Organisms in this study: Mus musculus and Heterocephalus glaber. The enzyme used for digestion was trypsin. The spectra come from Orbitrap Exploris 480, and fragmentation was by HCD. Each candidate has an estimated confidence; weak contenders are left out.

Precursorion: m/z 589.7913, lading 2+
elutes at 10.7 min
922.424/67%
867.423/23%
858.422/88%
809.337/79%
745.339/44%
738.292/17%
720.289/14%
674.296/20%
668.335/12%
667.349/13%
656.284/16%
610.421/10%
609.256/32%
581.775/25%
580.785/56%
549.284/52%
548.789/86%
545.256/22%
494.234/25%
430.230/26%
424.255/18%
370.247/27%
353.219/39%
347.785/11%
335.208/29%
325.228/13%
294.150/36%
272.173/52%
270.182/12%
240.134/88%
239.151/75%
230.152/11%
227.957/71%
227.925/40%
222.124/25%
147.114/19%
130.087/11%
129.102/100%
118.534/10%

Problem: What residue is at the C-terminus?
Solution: Lysine, K.

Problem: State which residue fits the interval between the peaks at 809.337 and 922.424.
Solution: The gap comes to 113.087. The residue that fits is leucine or isoleucine (L/I), residue mass 113.084.

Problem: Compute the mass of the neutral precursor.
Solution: 1177.568 Da, where the mass equals 2 times (m/z − 1.00728).

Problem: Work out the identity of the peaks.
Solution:
147.114: y1
294.150: y2
494.234: y4
609.256: y5
809.337: y7
922.424: y8
370.247: b3
129.102: y1-H2O
130.087: y1-NH3
230.152: y2-CH4SO
430.230: y4-CH4SO
545.256: y5-CH4SO
720.289: y6-H2O
745.339: y7-CH4SO
858.422: y8-CH4SO
239.151: b2-H2O
240.134: b2-NH3
353.219: b3-NH3
424.255: b4-NH3
667.349: b6-H2O
668.335: b6-NH3
867.423: b8-H2O
580.785: prec-H2O 2+

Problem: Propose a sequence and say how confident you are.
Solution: QKLAEDAEM[Oxidation]K (prob. 99%)

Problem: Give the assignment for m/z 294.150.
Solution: m/z 294.150 is labelled y2, which refers to the last 2 residues (MK), charge 1+.

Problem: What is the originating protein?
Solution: Lupus La protein homolog (Ssb, G5C8P9, Heterocephalus glaber), residues 215 to 224; number of other genes with the same peptide: 3.

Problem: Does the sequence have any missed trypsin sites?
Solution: Count: 1. Location: after K2.

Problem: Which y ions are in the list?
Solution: y1, y2, y4, y5, y7 and y8.